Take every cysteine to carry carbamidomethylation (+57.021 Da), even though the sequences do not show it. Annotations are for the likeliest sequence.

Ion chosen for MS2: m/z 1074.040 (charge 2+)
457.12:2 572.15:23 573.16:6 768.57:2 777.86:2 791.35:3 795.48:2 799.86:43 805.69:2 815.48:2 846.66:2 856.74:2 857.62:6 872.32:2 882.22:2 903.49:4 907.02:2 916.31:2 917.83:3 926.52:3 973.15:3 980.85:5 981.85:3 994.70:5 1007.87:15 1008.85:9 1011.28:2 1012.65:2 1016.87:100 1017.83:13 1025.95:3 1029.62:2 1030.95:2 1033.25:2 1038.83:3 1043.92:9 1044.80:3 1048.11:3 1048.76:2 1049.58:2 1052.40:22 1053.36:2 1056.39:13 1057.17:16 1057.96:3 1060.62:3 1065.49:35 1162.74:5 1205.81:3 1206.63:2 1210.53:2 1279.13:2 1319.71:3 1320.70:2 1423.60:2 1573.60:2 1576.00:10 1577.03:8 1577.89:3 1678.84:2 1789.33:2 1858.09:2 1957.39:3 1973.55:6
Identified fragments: no assignments
Best candidate: unassigned
Measured neutral mass: 2146.065 Da

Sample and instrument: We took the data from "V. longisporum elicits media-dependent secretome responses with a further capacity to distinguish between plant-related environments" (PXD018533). Source organism: Verticillium longisporum. Recorded for this sample: strain: Vl43; material: culture supernatant (exoproteome); medium: simulated xylem medium; time: 4 days in test medium after 4 days pre-culture. The protein sample was treated with trypsin for digestion. Setup: LTQ Orbitrap Velos, CID. Fragment masses are of low resolution, good to about 0.5 m/z.